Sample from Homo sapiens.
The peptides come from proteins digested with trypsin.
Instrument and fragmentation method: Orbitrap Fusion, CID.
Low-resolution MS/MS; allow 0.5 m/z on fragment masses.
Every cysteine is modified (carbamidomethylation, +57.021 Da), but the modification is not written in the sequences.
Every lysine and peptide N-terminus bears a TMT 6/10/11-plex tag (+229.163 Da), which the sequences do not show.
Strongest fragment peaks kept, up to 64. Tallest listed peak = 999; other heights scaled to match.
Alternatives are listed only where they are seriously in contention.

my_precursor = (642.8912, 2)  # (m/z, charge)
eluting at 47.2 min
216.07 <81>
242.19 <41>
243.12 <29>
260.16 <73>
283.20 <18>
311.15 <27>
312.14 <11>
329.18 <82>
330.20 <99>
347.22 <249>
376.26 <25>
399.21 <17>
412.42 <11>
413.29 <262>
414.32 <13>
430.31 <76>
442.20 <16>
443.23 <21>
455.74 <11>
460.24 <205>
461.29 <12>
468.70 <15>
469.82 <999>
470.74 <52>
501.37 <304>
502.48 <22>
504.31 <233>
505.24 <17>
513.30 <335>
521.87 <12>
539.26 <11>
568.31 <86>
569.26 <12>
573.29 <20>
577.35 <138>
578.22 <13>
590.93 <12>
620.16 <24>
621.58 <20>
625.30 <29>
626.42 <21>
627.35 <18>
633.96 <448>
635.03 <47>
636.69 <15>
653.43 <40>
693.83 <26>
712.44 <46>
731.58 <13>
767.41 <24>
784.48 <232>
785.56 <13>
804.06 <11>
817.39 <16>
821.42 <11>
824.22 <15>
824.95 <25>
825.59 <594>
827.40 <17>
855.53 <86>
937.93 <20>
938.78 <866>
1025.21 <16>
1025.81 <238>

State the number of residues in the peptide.
Residue count: 10.

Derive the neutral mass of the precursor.
With 1.00728 as the proton mass, (m/z − 1.00728) × 2 = 1283.768 Da.

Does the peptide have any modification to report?
Nope.

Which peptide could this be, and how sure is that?
1. SLAPNIISQL 0.99

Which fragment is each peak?
mz,ion
938.78,b7
825.59,b6
633.96,prec-H2O(2+)
501.37,b3
413.29,b2-NH3
347.22,y3
1025.81,b8
784.48,y7
460.24,y4
330.20,y3-NH3
855.53,y8
329.18,y3-H2O
430.31,b2
260.16,y2
712.44,b5
242.19,y2-H2O
767.41,y7-NH3
502.48,b3 isotope
443.23,y4-NH3
414.32,b2-NH3 isotope
785.56,y7 isotope
461.29,y4 isotope

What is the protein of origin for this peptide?
Peroxiredoxin-5, mitochondrial (PRDX5, P30044), residues 205 to 214.

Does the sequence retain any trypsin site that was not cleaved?
No missed cleavages.

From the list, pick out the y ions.
y2, y3, y4, y7 and y8.

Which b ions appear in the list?
b2, b3, b5, b6, b7 and b8.